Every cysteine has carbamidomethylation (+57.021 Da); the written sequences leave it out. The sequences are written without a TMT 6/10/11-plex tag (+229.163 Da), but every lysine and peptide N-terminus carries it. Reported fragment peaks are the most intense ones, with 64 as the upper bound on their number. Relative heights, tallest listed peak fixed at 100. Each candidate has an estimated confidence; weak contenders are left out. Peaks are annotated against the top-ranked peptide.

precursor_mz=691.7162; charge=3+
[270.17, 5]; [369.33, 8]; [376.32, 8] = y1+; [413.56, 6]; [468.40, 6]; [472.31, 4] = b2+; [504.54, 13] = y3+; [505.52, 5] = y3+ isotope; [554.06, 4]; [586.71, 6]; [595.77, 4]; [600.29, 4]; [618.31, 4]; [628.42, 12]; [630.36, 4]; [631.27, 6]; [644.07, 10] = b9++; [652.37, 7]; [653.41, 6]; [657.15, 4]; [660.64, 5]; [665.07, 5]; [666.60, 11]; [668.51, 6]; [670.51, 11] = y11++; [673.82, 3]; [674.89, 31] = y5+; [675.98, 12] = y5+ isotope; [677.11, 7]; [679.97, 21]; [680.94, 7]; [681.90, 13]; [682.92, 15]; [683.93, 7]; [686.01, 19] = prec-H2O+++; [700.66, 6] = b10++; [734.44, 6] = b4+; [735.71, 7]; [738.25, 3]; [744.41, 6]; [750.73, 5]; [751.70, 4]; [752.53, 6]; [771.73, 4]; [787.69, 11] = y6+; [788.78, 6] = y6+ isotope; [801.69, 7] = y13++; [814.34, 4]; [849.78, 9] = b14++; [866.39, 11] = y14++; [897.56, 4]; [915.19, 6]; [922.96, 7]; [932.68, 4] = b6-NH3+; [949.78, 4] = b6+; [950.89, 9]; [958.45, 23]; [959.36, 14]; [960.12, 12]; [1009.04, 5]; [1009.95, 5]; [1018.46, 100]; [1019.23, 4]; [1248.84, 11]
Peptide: LEVYQSIADLAVGAK, carrying a calcium ion in place of two protons (+37.947 Da) at an undetermined site
Confidence: 0.90
From protein: Myosin-binding protein C, cardiac-type (Mybpc3, O70468); Location: 541-555; Measured neutral mass: 2072.127 Da

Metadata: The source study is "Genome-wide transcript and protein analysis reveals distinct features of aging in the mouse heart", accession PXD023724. This sample is of Mus musculus origin. Digestion was done with trypsin. Run on Orbitrap Fusion, fragmented with CID. Fragment m/z values are accurate only to about 0.5.